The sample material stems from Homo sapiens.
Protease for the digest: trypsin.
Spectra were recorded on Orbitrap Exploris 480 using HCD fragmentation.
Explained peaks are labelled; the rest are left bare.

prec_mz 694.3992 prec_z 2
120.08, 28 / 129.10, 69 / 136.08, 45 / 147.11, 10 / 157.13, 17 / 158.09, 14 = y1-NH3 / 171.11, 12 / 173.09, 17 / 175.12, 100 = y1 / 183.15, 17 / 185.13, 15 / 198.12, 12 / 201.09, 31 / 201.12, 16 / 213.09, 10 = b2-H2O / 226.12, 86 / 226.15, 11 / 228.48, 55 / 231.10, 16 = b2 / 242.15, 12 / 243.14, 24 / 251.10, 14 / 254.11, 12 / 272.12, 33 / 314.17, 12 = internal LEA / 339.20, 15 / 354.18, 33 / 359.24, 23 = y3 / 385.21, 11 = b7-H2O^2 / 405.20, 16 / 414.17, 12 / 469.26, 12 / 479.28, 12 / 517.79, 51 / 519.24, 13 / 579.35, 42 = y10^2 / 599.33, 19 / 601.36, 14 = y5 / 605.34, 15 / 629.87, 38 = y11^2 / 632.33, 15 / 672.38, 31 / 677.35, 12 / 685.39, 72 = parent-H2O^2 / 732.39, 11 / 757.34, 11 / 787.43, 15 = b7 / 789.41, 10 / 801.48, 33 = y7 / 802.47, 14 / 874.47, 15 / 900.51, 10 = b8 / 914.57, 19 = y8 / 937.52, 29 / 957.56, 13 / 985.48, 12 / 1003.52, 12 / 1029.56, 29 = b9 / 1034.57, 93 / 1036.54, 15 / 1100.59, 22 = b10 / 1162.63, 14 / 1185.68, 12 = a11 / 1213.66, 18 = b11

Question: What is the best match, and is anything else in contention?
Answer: ETSRITVLEALR (firm)
Another precursor seems to contribute: EAALEAAVLNKEE, 2+, precursor 693.86. Ions: 201.09 b2; 272.12 b3; 405.20 y3; 519.24 y4; 632.33 y5